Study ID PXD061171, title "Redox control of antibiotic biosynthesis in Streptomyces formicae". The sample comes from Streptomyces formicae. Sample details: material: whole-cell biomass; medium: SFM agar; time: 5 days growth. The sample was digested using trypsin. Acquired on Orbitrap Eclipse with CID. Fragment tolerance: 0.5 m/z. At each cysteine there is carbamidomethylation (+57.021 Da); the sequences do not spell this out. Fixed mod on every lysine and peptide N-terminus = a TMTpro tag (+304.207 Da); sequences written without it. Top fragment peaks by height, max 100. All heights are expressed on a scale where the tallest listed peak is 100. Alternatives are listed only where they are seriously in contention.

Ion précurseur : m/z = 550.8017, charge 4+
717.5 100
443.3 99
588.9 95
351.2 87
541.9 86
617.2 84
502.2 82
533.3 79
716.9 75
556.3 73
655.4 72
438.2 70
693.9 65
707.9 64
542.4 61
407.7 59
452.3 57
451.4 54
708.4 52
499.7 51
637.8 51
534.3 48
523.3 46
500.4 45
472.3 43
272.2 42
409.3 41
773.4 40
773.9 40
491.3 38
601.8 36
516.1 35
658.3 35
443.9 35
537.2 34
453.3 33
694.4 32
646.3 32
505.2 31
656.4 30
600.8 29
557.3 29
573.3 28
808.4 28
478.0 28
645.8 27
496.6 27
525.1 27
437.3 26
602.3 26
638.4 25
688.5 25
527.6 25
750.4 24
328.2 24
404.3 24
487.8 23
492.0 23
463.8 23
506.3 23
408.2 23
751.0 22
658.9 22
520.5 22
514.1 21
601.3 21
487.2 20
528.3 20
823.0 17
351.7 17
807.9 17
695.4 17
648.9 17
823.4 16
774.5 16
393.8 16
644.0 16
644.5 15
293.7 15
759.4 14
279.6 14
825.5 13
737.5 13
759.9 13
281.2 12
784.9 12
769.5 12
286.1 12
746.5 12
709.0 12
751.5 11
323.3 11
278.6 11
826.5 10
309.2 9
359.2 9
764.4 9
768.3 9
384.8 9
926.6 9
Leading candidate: GSHDLALFETGLVFHPR - firm, 99%
PTMs: only the fixed ones; Chemical formula: C95[13C]7H155N25[15N]2O27; Theoretical neutral mass: 2199.1761 Da; Precursor error: +0.7 ppm; Share of listed intensity explained: 31%; Backbone bonds with an ion: 13 of 16; Species: Streptomyces formicae; Observed mass: 2199.178 Da; Residues whose order the peaks leave open: G1-H3, P16-R17
Explained peaks: y2 272.2, y3 409.3, y4 556.3, y5 655.4, y6 768.3, y7 825.5, y8 926.6, y8(2+) 463.8, y9(2+) 528.3, y10(2+) 601.8, y11(2+) 658.3, y12(2+) 693.9, y14(2+) 807.9, b3(2+) 293.7, b4(2+) 351.2, b5(2+) 407.7, b6(2+) 443.3, b8(2+) 573.3, b9(2+) 637.8, b10(2+) 688.5, b11(2+) 716.9, b12(2+) 773.4, b13(2+) 823.0, y13(2+) or y6-18 750.4, y4 iso1 557.3, y5 iso1 656.4